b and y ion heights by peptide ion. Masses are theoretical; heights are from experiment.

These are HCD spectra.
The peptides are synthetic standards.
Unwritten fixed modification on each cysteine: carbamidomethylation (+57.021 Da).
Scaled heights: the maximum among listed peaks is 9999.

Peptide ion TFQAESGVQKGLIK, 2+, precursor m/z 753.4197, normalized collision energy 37
{147.113, 9999} y1
{249.123, 9730} b2
{260.197, 3899} y2
{377.182, 7406} b3
{430.302, 5288} y4
{448.219, 1841} b4
{465.293, 1637} y9 2+
{558.397, 7016} y5
{686.456, 4072} y6
{785.524, 1996} y7
{842.546, 3869} y8
{929.578, 8900} y9
{1058.620, 4443} y10
{1129.658, 9677} y11
{1133.559, 1600} b11
{1257.716, 1615} y12

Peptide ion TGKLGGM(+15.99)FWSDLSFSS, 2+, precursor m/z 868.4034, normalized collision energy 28
{159.076, 652} b2
{193.082, 9999} y2
{287.171, 2247} b3
{340.150, 2863} y3
{400.255, 2041} b4
{427.182, 1180} y4
{457.277, 1474} b5
{514.298, 1106} b6
{598.774, 4370} b11 2+
{655.316, 1793} b12 2+
{661.334, 2763} b7
{698.832, 2378} b13 2+
{808.402, 3484} b8
{994.482, 3034} b9
{1081.514, 1706} b10
{1196.541, 4782} b11
{1309.625, 3930} b12
{1396.657, 3928} b13

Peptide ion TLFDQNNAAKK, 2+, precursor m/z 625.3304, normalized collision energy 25
{147.113, 856} y1
{215.139, 4587} b2
{275.208, 546} y2
{346.245, 434} y3
{362.207, 539} b3
{387.217, 289} y7 2+
{417.282, 232} y4
{444.730, 409} y8 2+
{477.234, 723} b4
{518.265, 9999} y9 2+
{531.325, 288} y5
{574.807, 1350} y10 2+
{605.293, 157} b5
{645.368, 876} y6
{719.336, 52} b6
{773.426, 1307} y7
{833.379, 55} b7
{888.453, 2417} y8
{904.416, 158} b8
{975.453, 166} b9
{1035.522, 4577} y9
{1103.548, 149} b10
{1148.606, 28} y10

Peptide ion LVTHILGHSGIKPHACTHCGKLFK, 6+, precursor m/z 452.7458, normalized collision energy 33
{147.113, 9999} y1
{213.160, 2524} b2
{294.181, 5351} y2
{376.710, 2070} y6 2+
{407.265, 1827} y3
{451.266, 2229} b4
{453.553, 1871} y11 3+
{485.904, 2201} y12 3+
{566.297, 3689} y14 3+
{585.305, 2380} y15 3+
{592.382, 3696} y5
{611.297, 5947} y10 2+
{614.315, 4763} y16 3+
{679.826, 3278} y11 2+
{716.703, 2881} y19 3+
{728.353, 7162} y12 2+
{752.412, 4733} y6
{754.398, 2336} y20 3+

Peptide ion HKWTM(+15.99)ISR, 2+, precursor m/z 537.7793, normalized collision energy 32
{175.119, 962} y1
{266.161, 5146} b2
{452.240, 704} b3
{469.250, 2558} y7 2+
{522.270, 425} y4
{623.318, 2210} y5
{809.397, 9999} y6
{937.492, 2143} y7

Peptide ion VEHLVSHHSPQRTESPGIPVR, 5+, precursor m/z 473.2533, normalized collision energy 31
{175.119, 1525} y1
{186.124, 4189} y3 2+
{229.118, 308} b2
{240.134, 27} b4 2+
{242.666, 33} y4 2+
{274.187, 1644} y2
{319.703, 28} y6 2+
{342.842, 22} b9 3+
{366.177, 961} b3
{371.240, 9999} y3
{401.714, 56} b7 2+
{470.243, 419} b8 2+
{479.261, 406} b4
{484.324, 98} y4
{513.759, 737} b9 2+
{520.946, 24} y14 3+
{541.346, 194} y5
{546.610, 203} b14 3+
{562.286, 59} b10 2+
{566.633, 111} y15 3+
{575.620, 1179} b15 3+
{578.330, 228} b5
{595.643, 36} y16 3+
{607.971, 129} b16 3+
{626.978, 2942} b17 3+
{628.666, 33} y17 3+
{665.362, 89} b6
{666.361, 83} y18 3+
{668.870, 136} y12 2+
{704.366, 37} b12 2+
{712.386, 84} y13 2+
{802.421, 185} b7
{819.411, 148} b14 2+
{862.927, 295} b15 2+
{939.480, 57} b8
{939.964, 645} b17 2+
{1026.512, 78} b9

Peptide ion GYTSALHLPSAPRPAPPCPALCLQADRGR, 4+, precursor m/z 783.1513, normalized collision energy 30
{130.085, 302} y3 3+
{175.119, 945} y1
{194.624, 5004} y3 2+
{221.092, 2477} b2
{232.140, 646} y2
{322.140, 1910} b3
{388.242, 1272} y3
{480.209, 1670} b5
{488.243, 360} y8 2+
{593.293, 1100} b6
{676.359, 579} b13 2+
{681.347, 797} b20 3+
{702.364, 1009} y6
{730.352, 3237} b7
{757.372, 765} y13 2+
{760.404, 823} b15 2+
{763.056, 9999} y21 3+
{772.386, 566} b22 3+
{800.751, 3486} y22 3+
{805.898, 596} y14 2+
{843.436, 3354} b8
{846.437, 4587} y23 3+
{889.943, 1091} y16 2+
{937.473, 5390} b18 2+
{940.489, 721} b9
{970.504, 627} y27 3+
{1144.081, 679} y21 2+

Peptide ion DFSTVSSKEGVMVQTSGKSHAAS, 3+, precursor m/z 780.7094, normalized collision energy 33
{106.050, 1132} y1
{177.087, 1589} y2
{263.103, 9999} b2
{350.135, 2234} b3
{385.183, 2136} y4
{423.209, 1505} y9 2+
{451.182, 1143} b4
{472.215, 2115} y5
{536.773, 1329} y11 2+
{550.251, 1433} b5
{569.275, 1387} b11 2+
{657.331, 3720} y7
{744.363, 5766} y8
{845.411, 8949} y9
{852.410, 2491} b8
{852.423, 2491} y17 2+
{895.939, 4004} y18 2+
{973.470, 3698} y10
{978.473, 2157} b19 2+
{1039.513, 2715} y21 2+
{1072.538, 2505} y11
{1137.542, 3447} b11
{1203.579, 1700} y12
{1268.583, 2167} b12

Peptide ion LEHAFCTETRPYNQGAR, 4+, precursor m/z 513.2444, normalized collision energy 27
{152.092, 24} y3 2+
{175.119, 632} y1
{216.122, 160} y4 2+
{226.119, 69} b4 2+
{243.134, 413} b2
{246.156, 410} y2
{273.143, 96} y5 2+
{299.653, 444} b5 2+
{303.178, 3513} y3
{321.170, 151} y8 3+
{379.668, 873} b6 2+
{380.193, 787} b3
{403.201, 176} y7 2+
{415.861, 190} b10 3+
{430.192, 310} b7 2+
{431.236, 1346} y4
{431.550, 188} y11 3+
{448.212, 79} b11 3+
{451.230, 1440} b4
{481.252, 768} y8 2+
{484.893, 549} y12 3+
{494.713, 217} b8 2+
{531.776, 9999} y9 2+
{533.916, 74} y13 3+
{540.581, 237} b13 3+
{545.279, 399} y5
{583.267, 95} b14 3+
{596.297, 7309} y10 2+
{598.298, 2566} b5
{603.281, 485} y15 3+
{623.288, 619} b10 2+
{646.295, 565} y16 3+
{646.821, 8764} y11 2+
{671.814, 78} b11 2+
{708.342, 82} y6
{726.836, 1279} y12 2+
{753.346, 972} b12 2+
{758.329, 944} b6
{800.370, 199} y13 2+
{805.395, 458} y7
{810.367, 868} b13 2+
{835.889, 277} y14 2+
{859.377, 384} b7
{988.419, 74} b8

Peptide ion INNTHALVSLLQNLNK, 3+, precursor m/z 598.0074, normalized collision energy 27
{147.113, 983} y1
{228.134, 1454} b2
{261.156, 2744} y2
{290.646, 433} b5 2+
{308.674, 343} y5 2+
{326.164, 984} b6 2+
{365.216, 1647} y6 2+
{374.240, 569} y3
{382.706, 857} b7 2+
{421.758, 751} y7 2+
{432.240, 1112} b8 2+
{465.274, 1122} y8 2+
{475.756, 2290} b9 2+
{488.283, 3537} y4
{514.809, 420} y9 2+
{532.298, 942} b10 2+
{588.840, 1171} b11 2+
{616.341, 8525} y5
{651.321, 2116} b6
{652.870, 501} b12 2+
{675.399, 371} y12 2+
{709.891, 777} b13 2+
{729.425, 9999} y6
{764.405, 4633} b7
{782.944, 2058} y14 2+
{839.965, 3413} y15 2+
{842.509, 2556} y7
{863.473, 3347} b8
{929.541, 6127} y8
{950.505, 2724} b9
{1028.610, 1355} y9
{1063.589, 2319} b10
{1141.694, 463} y10
{1176.674, 417} b11

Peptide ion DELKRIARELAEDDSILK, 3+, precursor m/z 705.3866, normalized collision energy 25
{147.113, 7964} y1
{260.197, 4406} y2
{460.313, 3369} y4
{575.340, 1726} y5
{690.367, 2668} y6
{770.410, 3979} b13 2+
{819.409, 1315} y7
{827.923, 6788} b14 2+
{871.439, 4444} b15 2+
{927.981, 7610} b16 2+
{984.523, 9999} b17 2+

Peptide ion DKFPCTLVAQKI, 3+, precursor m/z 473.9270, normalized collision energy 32
{132.102, 8593} y1
{244.129, 2019} b2
{260.197, 6435} y2
{279.684, 1095} y5 2+
{375.168, 1247} b6 2+
{388.255, 1481} y3
{391.198, 3249} b3
{459.293, 8598} y4
{488.250, 1022} b4
{558.361, 9999} y5
{648.281, 1323} b5
{671.445, 1424} y6
{749.329, 4521} b6
{862.413, 2351} b7

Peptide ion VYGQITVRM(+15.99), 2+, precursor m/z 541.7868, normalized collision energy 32
{166.053, 733} y1
{261.639, 142} y4 2+
{263.139, 3069} b2
{320.160, 701} b3
{322.154, 965} y2
{382.210, 296} y6 2+
{421.223, 837} y3
{448.219, 614} b4
{492.253, 266} y8 2+
{522.270, 5112} y4
{561.303, 152} b5
{635.354, 4274} y5
{763.413, 1243} y6
{820.435, 9999} y7
{917.520, 166} b8
{983.498, 1693} y8